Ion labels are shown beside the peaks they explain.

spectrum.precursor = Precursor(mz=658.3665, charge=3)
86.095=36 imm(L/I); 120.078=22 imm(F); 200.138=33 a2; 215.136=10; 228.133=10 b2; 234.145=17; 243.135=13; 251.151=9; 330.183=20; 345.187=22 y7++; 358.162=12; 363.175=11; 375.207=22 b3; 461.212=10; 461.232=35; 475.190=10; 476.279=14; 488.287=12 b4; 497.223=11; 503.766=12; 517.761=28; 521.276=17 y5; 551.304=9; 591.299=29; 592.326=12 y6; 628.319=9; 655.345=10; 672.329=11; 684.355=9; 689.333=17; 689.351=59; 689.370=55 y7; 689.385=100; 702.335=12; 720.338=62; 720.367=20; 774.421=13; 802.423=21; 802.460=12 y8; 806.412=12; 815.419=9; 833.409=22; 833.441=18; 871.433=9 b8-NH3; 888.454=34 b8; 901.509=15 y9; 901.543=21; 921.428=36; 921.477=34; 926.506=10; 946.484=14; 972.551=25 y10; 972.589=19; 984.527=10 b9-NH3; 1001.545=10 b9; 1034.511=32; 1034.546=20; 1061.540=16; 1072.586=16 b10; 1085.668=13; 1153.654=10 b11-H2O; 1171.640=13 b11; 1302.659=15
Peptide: NLFLTGNQLAVLPAGAFAR, 0.99
Chemical formula: C91H145N25O24 | Calculated monoisotopic mass: 1972.0894 Da | Matched intensity: 31% | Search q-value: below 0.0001 | Organism: Homo sapiens | Order not shown by the fragments: N1-L2, T5-Q8, G15-R19

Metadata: Organism(s): Homo sapiens. Digestion enzyme: trypsin. The mass spectrometer used for acquisition was TripleTOF 5600.